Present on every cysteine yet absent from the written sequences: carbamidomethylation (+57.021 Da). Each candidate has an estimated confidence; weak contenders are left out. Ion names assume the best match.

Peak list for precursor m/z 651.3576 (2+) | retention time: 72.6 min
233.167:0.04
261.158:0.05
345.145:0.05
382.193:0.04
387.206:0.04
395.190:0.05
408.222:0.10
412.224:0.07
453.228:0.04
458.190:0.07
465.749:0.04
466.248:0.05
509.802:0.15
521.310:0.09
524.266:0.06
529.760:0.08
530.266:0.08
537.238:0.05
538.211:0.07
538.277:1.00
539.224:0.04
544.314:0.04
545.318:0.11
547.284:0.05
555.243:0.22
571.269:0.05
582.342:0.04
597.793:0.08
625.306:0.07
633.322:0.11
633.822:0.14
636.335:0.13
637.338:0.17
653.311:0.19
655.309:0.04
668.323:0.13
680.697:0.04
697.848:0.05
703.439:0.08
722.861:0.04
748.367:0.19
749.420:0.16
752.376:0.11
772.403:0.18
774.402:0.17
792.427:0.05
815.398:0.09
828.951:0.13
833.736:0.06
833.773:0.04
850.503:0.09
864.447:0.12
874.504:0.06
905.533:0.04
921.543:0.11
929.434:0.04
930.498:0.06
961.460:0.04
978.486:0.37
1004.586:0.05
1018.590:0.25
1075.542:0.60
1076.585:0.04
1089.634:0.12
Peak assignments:
261.158,y2
408.222,y3
458.190,int NDLD
521.310,y4
529.760,y9-NH3++
530.266,y9-NH3++ 13C
538.277,y9++
555.243,int PNDLD
636.335,y5
668.323,int PNDLDI
749.420,y6
864.447,y7
961.460,y8-NH3
978.486,y8
1075.542,y9
Candidate sequences:
1. LIPNDLDIFNK (0.99)
Formula: C60H96N14O18 | Theoretical neutral mass: 1300.7027 Da | Backbone bonds with an ion: 8 of 10 | Order not shown by the fragments: N10-K11
Likely interfering peptide: HLMAAEVPNLRPDVLVTEATYGVHVHEPR (5+, m/z 650.94): b3 382.193, b4 453.228, b5 524.266, y5 637.338, b6 653.311, b7 752.376, y6 774.402

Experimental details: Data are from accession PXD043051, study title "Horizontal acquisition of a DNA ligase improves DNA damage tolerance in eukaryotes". The analysed material came from Adineta vaga. Sample conditions: material: whole animal soluble protein extract. Digested with trypsin. The mass spectrometer used for acquisition was timsTOF Pro.